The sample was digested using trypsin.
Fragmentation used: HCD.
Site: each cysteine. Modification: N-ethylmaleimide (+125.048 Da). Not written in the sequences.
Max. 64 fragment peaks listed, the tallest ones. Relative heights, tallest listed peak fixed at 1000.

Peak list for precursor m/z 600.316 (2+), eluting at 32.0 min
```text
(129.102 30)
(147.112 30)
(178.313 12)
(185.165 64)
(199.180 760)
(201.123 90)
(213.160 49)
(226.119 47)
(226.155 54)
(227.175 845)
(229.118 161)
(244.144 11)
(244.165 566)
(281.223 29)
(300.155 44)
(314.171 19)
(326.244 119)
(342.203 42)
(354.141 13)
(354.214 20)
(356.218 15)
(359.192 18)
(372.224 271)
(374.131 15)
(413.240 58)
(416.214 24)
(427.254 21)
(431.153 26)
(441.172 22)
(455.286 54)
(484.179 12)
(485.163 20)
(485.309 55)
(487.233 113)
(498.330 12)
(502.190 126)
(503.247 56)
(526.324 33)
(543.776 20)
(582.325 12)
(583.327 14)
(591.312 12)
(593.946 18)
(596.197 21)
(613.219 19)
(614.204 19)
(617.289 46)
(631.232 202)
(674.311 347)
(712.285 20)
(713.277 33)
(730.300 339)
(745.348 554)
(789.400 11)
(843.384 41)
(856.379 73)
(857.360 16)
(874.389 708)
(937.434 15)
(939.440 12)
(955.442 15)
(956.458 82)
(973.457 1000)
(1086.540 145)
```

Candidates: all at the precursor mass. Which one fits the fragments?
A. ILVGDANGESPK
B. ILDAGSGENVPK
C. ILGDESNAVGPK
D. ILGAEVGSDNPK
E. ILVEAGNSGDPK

(E)
Number of matched b and y ions: 10 for A, 10 for B, 8 for C, 9 for D and 17 for E.

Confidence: confident, 99%
Assignments: 129.102 y1-H2O, 147.112 y1, 185.165 int(LV-CO), 199.180 a2, 201.123 int(VE-CO), 213.160 int(LV), 226.155 y2-H2O, 227.175 b2, 229.118 int(VE), 244.165 y2, 300.155 int(VEA), 326.244 b3, 342.203 int(LVE), 359.192 y3, 374.131 int(NSGD), 413.240 int(LVEA), 416.214 y4, 455.286 b4, 487.233 y10++, 498.330 a5, 503.247 y5, 526.324 b5, 543.776 y11++, 591.312 precursor-H2O++, 617.289 y6, 674.311 y7, 745.348 y8, 856.379 y9-H2O, 857.360 y9-NH3, 874.389 y9, 939.440 b10-NH3, 955.442 y10-H2O, 973.457 y10, 1086.540 y11